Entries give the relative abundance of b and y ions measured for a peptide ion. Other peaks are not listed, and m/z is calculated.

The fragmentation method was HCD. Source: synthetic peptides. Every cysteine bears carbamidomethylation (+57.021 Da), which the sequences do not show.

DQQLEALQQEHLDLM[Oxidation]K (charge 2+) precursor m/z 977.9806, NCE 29
-----
> 147.113 ... 75 "y1"
> 244.093 ... 640 "b2"
> 294.148 ... 226 "y2"
> 372.151 ... 1000 "b3"
> 407.232 ... 203 "y3"
> 485.235 ... 375 "b4"
> 522.259 ... 215 "y4"
> 614.278 ... 205 "b5"
> 635.343 ... 109 "y5"
> 671.345 ... 21 "y11(2+)"
> 685.315 ... 276 "b6"
> 735.867 ... 18 "y12(2+)"
> 772.402 ... 167 "y6"
> 792.409 ... 40 "y13(2+)"
> 798.399 ... 137 "b7"
> 901.445 ... 112 "y7"
> 926.458 ... 42 "b8"
> 1029.503 ... 112 "y8"
> 1157.562 ... 136 "y9"
> 1270.646 ... 157 "y10"
> 1320.618 ... 22 "b11"
> 1341.683 ... 171 "y11"
> 1470.726 ... 103 "y12"
> 1548.729 ... 43 "b13"
> 1583.810 ... 20 "y13"
> 1661.813 ... 19 "b14"
-----

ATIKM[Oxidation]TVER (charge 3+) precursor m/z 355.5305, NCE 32
-----
> 173.092 ... 196 "b2"
> 175.119 ... 1000 "y1"
> 304.162 ... 705 "y2"
> 331.681 ... 16 "b6(2+)"
> 390.208 ... 451 "y6(2+)"
> 403.230 ... 334 "y3"
> 446.750 ... 63 "y7(2+)"
> 497.273 ... 24 "y8(2+)"
> 504.278 ... 639 "y4"
> 651.313 ... 456 "y5"
> 662.354 ... 23 "b6"
> 779.408 ... 194 "y6"
-----

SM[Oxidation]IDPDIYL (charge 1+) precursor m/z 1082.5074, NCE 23
-----
> 463.186 ... 202 "b4"
> 620.329 ... 589 "y5"
> 675.265 ... 181 "b6"
> 735.356 ... 85 "y6"
> 788.349 ... 1000 "b7"
> 951.413 ... 547 "b8"
-----

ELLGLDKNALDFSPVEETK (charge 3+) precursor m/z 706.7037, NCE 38
-----
> 147.113 ... 236 "y1"
> 243.134 ... 569 "b2"
> 248.160 ... 430 "y2"
> 351.687 ... 245 "y6(2+)"
> 356.218 ... 60 "b3"
> 377.203 ... 201 "y3"
> 506.246 ... 480 "y4"
> 605.314 ... 193 "y5"
> 641.350 ... 97 "b6"
> 702.367 ... 1000 "y6"
> 789.399 ... 351 "y7"
> 883.488 ... 53 "b8"
> 936.467 ... 310 "y8"
> 938.489 ... 54 "y17(2+)"
> 954.525 ... 81 "b9"
> 1051.494 ... 275 "y9"
> 1164.578 ... 135 "y10"
> 1182.636 ... 82 "b11"
> 1235.615 ... 72 "y11"
> 1349.658 ... 52 "y12"
-----

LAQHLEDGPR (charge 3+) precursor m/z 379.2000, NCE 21
-----
> 136.589 ... 1 "y2(2+)"
> 165.100 ... 1 "y3(2+)"
> 175.119 ... 9 "y1"
> 185.128 ... 86 "b2"
> 222.614 ... 2 "y4(2+)"
> 225.627 ... 6 "b4(2+)"
> 272.172 ... 10 "y2"
> 282.169 ... 4 "b5(2+)"
> 313.187 ... 3 "b3"
> 329.193 ... 127 "y3"
> 343.677 ... 12 "y6(2+)"
> 346.690 ... 13 "b6(2+)"
> 404.203 ... 9 "b7(2+)"
> 412.206 ... 228 "y7(2+)"
> 432.714 ... 1 "b8(2+)"
> 444.220 ... 72 "y4"
> 450.246 ... 38 "b4"
> 476.236 ... 156 "y8(2+)"
> 511.754 ... 1000 "y9(2+)"
> 563.330 ... 4 "b5"
> 573.263 ... 85 "y5"
> 686.347 ... 90 "y6"
> 692.373 ... 1 "b6"
> 823.406 ... 58 "y7"
> 864.421 ... 1 "b8"
-----

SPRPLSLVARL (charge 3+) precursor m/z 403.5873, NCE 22
-----
> 132.102 ... 7 "y1"
> 171.100 ... 3 "b3(2+)"
> 185.092 ... 9 "b2"
> 219.627 ... 18 "b4(2+)"
> 229.658 ... 144 "y4(2+)"
> 276.169 ... 55 "b5(2+)"
> 286.200 ... 88 "y5(2+)"
> 288.203 ... 25 "y2"
> 319.685 ... 135 "b6(2+)"
> 329.716 ... 21 "y6(2+)"
> 341.193 ... 44 "b3"
> 359.240 ... 596 "y3"
> 376.227 ... 53 "b7(2+)"
> 425.761 ... 22 "b8(2+)"
> 434.784 ... 4 "y8(2+)"
> 438.246 ... 10 "b4"
> 458.309 ... 1000 "y4"
> 461.279 ... 3 "b9(2+)"
> 512.835 ... 63 "y9(2+)"
> 539.330 ... 12 "b10(2+)"
> 551.330 ... 203 "b5"
> 561.361 ... 96 "y10(2+)"
> 571.393 ... 213 "y5"
> 638.362 ... 559 "b6"
> 658.425 ... 125 "y6"
> 751.446 ... 354 "b7"
> 771.509 ... 5 "y7"
-----

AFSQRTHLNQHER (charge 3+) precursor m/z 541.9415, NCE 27
-----
> 175.119 ... 92 "y1"
> 219.113 ... 145 "b2"
> 398.707 ... 133 "y6(2+)"
> 414.709 ... 123 "b7(2+)"
> 441.220 ... 55 "y3"
> 471.251 ... 96 "b8(2+)"
> 528.273 ... 48 "b9(2+)"
> 569.279 ... 78 "y4"
> 592.302 ... 67 "b10(2+)"
> 595.810 ... 55 "y9(2+)"
> 659.840 ... 84 "y10(2+)"
> 683.322 ... 249 "y5"
> 703.356 ... 1000 "y11(2+)"
> 725.353 ... 74 "b12(2+)"
> 776.890 ... 115 "y12(2+)"
> 796.406 ... 63 "y6"
> 828.411 ... 125 "b7"
-----

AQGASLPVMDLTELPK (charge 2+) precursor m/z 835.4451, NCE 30
-----
> 147.113 ... 4 "y1"
> 200.103 ... 160 "b2"
> 244.166 ... 110 "y2"
> 257.124 ... 189 "b3"
> 328.162 ... 68 "b4"
> 357.250 ... 35 "y3"
> 415.194 ... 36 "b5"
> 486.292 ... 21 "y4"
> 528.278 ... 68 "b6"
> 571.810 ... 73 "y10(2+)"
> 587.340 ... 32 "y5"
> 628.352 ... 15 "y11(2+)"
> 700.424 ... 41 "y6"
> 724.399 ... 5 "b8"
> 815.451 ... 35 "y7"
> 946.491 ... 71 "y8"
> 970.466 ... 4 "b10"
> 1045.560 ... 35 "y9"
> 1142.613 ... 1000 "y10"
> 1255.697 ... 88 "y11"
> 1342.729 ... 139 "y12"
> 1413.766 ... 28 "y13"
> 1470.787 ... 132 "y14"
-----